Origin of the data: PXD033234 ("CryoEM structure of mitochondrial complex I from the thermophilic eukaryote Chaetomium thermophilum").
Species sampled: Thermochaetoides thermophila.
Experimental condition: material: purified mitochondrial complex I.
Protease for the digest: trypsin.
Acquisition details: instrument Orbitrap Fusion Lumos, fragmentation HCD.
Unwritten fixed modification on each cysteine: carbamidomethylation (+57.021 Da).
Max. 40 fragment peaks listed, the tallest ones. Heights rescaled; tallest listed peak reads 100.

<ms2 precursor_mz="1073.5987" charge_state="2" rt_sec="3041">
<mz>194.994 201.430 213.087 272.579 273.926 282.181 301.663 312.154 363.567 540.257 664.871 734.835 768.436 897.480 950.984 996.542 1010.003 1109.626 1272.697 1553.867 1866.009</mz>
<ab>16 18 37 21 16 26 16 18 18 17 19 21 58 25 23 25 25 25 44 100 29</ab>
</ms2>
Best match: APIPDVPAIYLVEPTPANLR (0.90)
Elemental formula: C100H160N24O28
Calculated monoisotopic mass: 2145.1834 Da
Precursor error: -0.3 ppm
Share of listed intensity explained: 60%
Bond coverage: 7 of 19
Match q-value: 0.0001
Species: Chaetomium thermophilum
Order taken from the database: A1-I3, P4-V6, P7-I9, P14-R20
Peak annotations: y14 = 1553.867; y7 = 768.436; y11 = 1272.697; internal-PD = 213.087; b3 = 282.181; y9 = 996.542; y8 = 897.480; y10 = 1109.626; internal-PDV = 312.154